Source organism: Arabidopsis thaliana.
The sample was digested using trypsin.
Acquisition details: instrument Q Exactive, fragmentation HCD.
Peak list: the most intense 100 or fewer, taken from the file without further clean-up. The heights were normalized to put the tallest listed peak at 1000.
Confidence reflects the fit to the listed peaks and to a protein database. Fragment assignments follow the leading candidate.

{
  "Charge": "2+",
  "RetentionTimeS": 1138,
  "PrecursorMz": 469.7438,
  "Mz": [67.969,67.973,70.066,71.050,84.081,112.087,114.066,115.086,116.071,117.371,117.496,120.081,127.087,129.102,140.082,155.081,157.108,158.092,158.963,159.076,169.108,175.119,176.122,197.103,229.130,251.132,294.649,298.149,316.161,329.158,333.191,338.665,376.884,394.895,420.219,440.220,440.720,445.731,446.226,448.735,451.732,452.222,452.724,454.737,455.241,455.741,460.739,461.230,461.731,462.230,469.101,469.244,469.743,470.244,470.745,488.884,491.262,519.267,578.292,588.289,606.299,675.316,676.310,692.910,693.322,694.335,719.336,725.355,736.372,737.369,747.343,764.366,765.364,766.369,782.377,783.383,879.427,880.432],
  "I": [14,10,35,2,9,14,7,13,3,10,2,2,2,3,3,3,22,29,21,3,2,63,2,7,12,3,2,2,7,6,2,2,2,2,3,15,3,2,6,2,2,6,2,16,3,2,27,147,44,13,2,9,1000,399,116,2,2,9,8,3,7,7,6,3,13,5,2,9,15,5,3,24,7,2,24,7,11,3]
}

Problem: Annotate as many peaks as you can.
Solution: 175.119 -> y1; 333.191 -> y3; 420.219 -> y4; 578.292 -> y6; 725.355 -> y7; 782.377 -> y8; 519.267 -> b5; 606.299 -> b6; 764.366 -> b8; 157.108 -> y1-H2O; 158.092 -> y1-NH3; 316.161 -> y3-NH3; 197.103 -> b2-NH3; 251.132 -> b5-H2O 2+; 588.289 -> b6-H2O; 294.649 -> b6-H2O 2+; 747.343 -> b8-NH3; 736.372 -> a8; 460.739 -> precursor-H2O 2+; 461.230 -> precursor-NH3 2+; 469.743 -> precursor 2+; 159.076 -> int. AS; 112.087 -> Imm-R-NH3; 120.081 -> Imm-F; 176.122 -> y1 13C; 461.731 -> precursor-NH3 2+ 13C; 462.230 -> precursor-NH3 2+ 13C2; 470.244 -> precursor 2+ 13C; 470.745 -> precursor 2+ 13C2; 737.369 -> a8 13C; 765.364 -> b8 13C; 766.369 -> b8 13C2; 783.383 -> y8 13C

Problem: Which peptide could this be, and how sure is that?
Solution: {"RGFASSASR": 0.90, "RGFASSSAR": 0.10}

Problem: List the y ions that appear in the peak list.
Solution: y1, y3, y4, y6, y7 and y8.

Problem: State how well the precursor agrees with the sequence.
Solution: Referenced to the computed m/z of 469.7438, the error is +0.1 ppm.

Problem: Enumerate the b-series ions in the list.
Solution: b5, b6 and b8.